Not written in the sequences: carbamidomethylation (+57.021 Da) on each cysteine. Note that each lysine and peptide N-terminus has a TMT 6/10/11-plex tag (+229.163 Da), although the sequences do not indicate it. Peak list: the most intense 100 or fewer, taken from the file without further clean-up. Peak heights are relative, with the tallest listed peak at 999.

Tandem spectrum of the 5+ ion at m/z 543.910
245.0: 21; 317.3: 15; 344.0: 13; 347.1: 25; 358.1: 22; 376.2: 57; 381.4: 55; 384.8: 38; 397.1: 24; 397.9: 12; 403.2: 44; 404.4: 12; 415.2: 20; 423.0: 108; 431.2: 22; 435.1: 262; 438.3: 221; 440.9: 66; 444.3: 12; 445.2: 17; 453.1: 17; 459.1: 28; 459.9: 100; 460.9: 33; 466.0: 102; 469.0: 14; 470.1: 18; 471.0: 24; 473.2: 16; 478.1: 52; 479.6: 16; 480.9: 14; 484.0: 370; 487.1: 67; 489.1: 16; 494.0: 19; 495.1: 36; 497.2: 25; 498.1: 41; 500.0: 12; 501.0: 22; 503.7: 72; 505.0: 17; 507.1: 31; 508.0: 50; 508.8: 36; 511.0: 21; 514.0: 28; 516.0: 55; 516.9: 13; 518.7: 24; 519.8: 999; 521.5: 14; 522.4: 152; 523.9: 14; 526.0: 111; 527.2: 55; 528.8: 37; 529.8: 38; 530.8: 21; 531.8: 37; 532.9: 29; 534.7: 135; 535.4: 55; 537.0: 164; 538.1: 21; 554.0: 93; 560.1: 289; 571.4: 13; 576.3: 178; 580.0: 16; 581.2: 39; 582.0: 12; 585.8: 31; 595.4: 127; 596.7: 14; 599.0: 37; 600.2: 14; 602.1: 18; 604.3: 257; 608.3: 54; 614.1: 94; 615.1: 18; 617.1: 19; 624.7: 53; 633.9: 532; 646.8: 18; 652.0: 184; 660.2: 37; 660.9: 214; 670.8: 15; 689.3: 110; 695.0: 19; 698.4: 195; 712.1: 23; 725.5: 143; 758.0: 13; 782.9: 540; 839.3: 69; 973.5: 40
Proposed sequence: NVVHQLSVTLEDLYNGATRK
Estimated confidence: 0.99
Elemental formula: C114[13C]8H201N31[15N]2O36
Monoisotopic mass: 2714.5121 Da
Explained intensity: 47%
From protein: DnaJ homolog subfamily A member 1 (Dnaja1, P63037)
Position in protein: 106-125
Species: Mus musculus
Residues whose order the peaks leave open: N1-V8, N15-R19
Fragment assignments:
376.2: y(1)
438.3: y(6)++
466.0: y(10)+++
519.8: y(7)++
554.0: b(8)++
576.3: y(8)++
604.3: b(9)++
633.9: y(9)++
652.0: b(10)-H2O++
660.9: b(10)++
698.4: y(10)++
725.5: b(11)++ or y(17)+++
782.9: b(12)++

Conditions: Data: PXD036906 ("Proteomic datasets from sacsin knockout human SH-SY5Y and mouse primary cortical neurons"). The sample comes from Mus musculus. Peptides were produced with trypsin as the protease. Dissociation method: CID. MS2 resolution: low (0.5 m/z tolerance).